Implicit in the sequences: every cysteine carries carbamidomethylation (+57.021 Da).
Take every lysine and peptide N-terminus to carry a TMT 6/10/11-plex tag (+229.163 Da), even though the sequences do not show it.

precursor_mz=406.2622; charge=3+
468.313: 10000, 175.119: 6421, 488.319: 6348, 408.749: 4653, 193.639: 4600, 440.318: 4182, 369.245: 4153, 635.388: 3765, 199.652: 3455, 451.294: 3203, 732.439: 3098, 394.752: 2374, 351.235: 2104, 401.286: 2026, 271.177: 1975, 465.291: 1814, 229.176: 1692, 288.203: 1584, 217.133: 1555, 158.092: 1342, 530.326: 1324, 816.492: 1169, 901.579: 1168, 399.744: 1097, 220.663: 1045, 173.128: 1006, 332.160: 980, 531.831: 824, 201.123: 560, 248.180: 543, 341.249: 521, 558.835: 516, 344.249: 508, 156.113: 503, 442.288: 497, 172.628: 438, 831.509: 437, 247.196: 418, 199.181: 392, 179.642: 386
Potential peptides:
1. RVPFSLLR - 0.99
PTMs: only the fixed ones; Error: -0.6 ppm; Explained intensity: 62%; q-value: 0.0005; From protein: Heat shock protein beta-1 (HSPB1, P04792); Taxon: Homo sapiens; Neutral mass: 1215.765 Da
What each peak is: 175.119 -> y(1) +R, 288.203 -> y(2) +L, 401.286 -> y(3) +L, 488.319 -> y(4) +S, 635.388 -> y(5) +F, 732.439 -> y(6) +P, 831.509 -> y(7) +V, 193.639 -> b(1) 2+ +R, 816.492 -> b(5), 408.749 -> b(5) 2+, 465.291 -> b(6) 2+ +L, 158.092 -> y(1)-NH3, 271.177 -> y(2)-NH3, 468.313 -> b(2)-NH3, 399.744 -> b(5)-H2O 2+, 173.128 -> SL-CO internal, 201.123 -> SL internal, 332.160 -> PFS internal

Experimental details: The analysed material came from Homo sapiens. Protein cleavage by trypsin. Fragmentation: HCD; instrument: Q Exactive.